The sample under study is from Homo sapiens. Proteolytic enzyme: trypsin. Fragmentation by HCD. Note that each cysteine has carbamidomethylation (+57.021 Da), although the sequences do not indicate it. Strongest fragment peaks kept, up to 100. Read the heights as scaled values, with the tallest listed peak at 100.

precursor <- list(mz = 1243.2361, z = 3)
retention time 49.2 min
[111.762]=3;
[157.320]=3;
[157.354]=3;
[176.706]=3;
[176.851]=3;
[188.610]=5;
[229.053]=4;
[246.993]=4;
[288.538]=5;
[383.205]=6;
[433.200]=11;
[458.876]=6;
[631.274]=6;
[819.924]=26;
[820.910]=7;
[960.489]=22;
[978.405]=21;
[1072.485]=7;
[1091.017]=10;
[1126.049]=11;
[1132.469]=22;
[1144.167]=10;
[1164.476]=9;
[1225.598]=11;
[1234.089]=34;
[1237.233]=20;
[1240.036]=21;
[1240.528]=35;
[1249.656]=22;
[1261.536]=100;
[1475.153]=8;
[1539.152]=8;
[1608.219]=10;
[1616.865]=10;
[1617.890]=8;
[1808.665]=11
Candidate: LWTIHELLQDSKPDKDMEASEPGEGSGGESAGGGDK
Confidence: 0.90
Could also be: n/a
Modifications: none
Formula: C156H243N43O61S
Mass error: -2.4 ppm
Explained intensity: 71%
Backbone bonds with an ion: 9 of 35
Protein: Coiled-coil domain-containing protein 107 (CCDC107, Q8WV48)
Precursor neutral mass: 3726.686 Da
Order not shown by the fragments: L1-H5, E6-D10, S11-K12, P13-D16, M17-A19, S20-E21, G23-E24, G25-A31, G32-K36
Peak labels:
y15 1261.536
y26++ 13C 1240.528
b21++ 1234.089
b10 1249.656
y24++ 1132.469
b16++ 960.489
y12 978.405
y26++ 1240.036
p-H2O+++ 1237.233
y5 433.200
b21-NH3++ 1225.598
b19++ 1126.049
y14 1164.476
y31++ 1539.152
b3-H2O 383.205
y15++ 631.274